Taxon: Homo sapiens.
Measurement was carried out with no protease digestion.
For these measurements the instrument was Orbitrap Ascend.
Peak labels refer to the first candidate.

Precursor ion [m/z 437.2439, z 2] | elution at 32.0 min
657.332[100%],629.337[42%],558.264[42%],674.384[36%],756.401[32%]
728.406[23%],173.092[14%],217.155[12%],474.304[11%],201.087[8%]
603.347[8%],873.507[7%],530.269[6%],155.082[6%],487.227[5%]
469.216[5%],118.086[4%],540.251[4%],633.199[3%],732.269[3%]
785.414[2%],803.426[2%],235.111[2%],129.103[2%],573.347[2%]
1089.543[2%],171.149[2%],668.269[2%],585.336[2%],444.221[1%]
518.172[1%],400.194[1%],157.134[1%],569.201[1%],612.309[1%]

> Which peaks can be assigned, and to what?
118.086: y1 +V; 217.155: y2 +V; 400.194: b3 +RDQ; 487.227: b4 +S; 558.264: b5 +A; 657.332: b6 +V; 756.401: b7 +V; 469.216: b4-18; 235.111: b4-18^2; 540.251: b5-18; 530.269: a5; 629.337: a6; 728.406: a7

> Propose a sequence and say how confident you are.
RDQSAVVV (0.99)
Probable second peptide in the scan: AEAESRVL (2+, m/z 437.74): 201.087: b2; 474.304: y4; 603.347: y5; 674.384: y6; 803.426: y7